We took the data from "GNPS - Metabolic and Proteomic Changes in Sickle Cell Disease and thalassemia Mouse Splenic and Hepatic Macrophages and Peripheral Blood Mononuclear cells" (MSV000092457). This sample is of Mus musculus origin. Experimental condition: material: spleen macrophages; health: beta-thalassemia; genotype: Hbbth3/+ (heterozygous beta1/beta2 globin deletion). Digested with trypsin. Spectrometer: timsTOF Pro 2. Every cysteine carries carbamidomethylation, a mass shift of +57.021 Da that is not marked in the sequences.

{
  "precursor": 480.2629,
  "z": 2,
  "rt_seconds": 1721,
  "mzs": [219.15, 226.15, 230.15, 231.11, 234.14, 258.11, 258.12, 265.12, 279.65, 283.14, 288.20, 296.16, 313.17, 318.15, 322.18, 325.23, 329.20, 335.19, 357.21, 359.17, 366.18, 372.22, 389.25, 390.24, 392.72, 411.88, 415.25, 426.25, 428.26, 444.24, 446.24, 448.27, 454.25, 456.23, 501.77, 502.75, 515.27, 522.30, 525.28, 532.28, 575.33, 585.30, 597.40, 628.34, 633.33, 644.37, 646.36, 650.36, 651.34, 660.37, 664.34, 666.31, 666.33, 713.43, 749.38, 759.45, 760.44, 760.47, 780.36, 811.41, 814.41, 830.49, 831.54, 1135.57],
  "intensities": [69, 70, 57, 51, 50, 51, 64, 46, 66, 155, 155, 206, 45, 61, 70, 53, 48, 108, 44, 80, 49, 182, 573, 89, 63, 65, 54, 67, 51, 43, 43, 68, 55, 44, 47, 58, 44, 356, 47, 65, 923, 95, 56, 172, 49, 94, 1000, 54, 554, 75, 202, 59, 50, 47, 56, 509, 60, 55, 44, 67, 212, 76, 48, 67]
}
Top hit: EALAWTLR (confident, 99%)
Calculated monoisotopic mass: 958.5236 Da | Mass error: -12.9 ppm | Share of listed intensity explained: 46% | Bonds covered: 6 of 7 | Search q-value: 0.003 | From protein: Ras-related protein Rab-44 (Rab44, Q8CB87) | Organism: Mus musculus | Neutral mass: 958.511 Da
Fragment matches:
646.36,y5
575.33,y4
389.25,y3
759.45,y6
296.16,b3-H2O
372.22,y3-NH3
288.20,y2
359.17,internal-AWT
830.49,y7
279.65,y4-NH3++